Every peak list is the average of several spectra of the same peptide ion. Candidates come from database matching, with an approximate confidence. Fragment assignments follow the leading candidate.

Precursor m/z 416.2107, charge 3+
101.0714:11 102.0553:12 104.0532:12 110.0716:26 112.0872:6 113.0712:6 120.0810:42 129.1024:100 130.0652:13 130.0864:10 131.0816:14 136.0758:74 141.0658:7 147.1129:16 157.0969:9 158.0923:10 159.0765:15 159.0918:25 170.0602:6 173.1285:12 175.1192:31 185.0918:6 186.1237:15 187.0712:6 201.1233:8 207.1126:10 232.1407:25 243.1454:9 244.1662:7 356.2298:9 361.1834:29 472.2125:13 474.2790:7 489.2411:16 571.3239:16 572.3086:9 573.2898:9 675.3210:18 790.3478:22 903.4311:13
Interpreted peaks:
imm(Q) 101.0714
imm(E) 102.0553
imm(R-NH3) 112.0872
a2 131.0816
b2-H2O 141.0658
y1-NH3 158.0923
b2 159.0765
imm(W) 159.0918
y1 175.1192
y2 232.1407
GGK internal 243.1454
GGKI internal 356.2298
y3 361.1834
y4-NH3 472.2125
y4 489.2411
b6 572.3086
y10++ 573.2898
y5 675.3210
y6 790.3478
y7 903.4311
Sequence: TGGKIDWQEGR - 99%
Molecular formula: C53H83N17O18
Theoretical neutral mass: 1245.6102 Da
Share of listed intensity explained: 43%
Bond coverage: 9 of 10
Protein match: Acetyl-coenzyme A synthetase (acs, P27550)
Taxon: Escherichia coli
Order not shown by the fragments: G3-K4

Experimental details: Sample: Escherichia coli. MS2 fragmentation method: HCD.